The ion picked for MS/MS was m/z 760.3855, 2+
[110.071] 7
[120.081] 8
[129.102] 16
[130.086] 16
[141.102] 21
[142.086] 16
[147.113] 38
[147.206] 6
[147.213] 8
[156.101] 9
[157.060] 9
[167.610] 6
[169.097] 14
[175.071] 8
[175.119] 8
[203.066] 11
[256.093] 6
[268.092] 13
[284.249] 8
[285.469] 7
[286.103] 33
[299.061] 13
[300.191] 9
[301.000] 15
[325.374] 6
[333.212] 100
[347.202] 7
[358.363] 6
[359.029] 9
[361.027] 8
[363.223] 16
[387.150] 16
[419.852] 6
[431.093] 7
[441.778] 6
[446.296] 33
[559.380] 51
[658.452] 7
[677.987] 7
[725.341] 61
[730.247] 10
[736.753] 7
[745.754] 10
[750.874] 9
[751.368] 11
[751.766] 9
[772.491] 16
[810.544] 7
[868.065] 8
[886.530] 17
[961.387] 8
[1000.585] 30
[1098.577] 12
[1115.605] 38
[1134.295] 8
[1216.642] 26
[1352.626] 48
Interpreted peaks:
* 129.102 = y1-H2O
* 130.086 = y1-NH3
* 147.113 = y1
* 175.071 = a2
* 203.066 = b2
* 286.103 = b3-H2O
* 300.191 = int IK(+58.01)
* 333.212 = y2
* 387.150 = b4-H2O
* 446.296 = y3
* 559.380 = y4
* 658.452 = y5
* 751.368 = prec-H2O 2+
* 772.491 = y6
* 886.530 = y7
* 961.387 = b9
* 1000.585 = y8
* 1098.577 = y9-NH3
* 1115.605 = y9
* 1216.642 = y10
Peptide candidates:
1. DSTTDNNNVLIK(+58.01)K - likely
Measured neutral mass: 1518.756 Da

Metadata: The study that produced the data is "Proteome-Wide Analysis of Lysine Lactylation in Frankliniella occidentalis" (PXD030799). Sample origin: Frankliniella sp. BIOUG14947-G11. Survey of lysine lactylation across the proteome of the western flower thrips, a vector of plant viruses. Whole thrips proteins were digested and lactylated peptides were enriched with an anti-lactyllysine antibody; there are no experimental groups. Whole thrips ground in liquid nitrogen, urea lysis, TCA precipitation, trypsin digestion, anti-L-lactyllysine antibody immunoaffinity enrichment; nanoLC reversed-phase C18, 60 min gradient, Orbitrap data-dependent MS/MS (HCD). The proteins were cleaved with trypsin. Instrument: Q Exactive HF, HCD.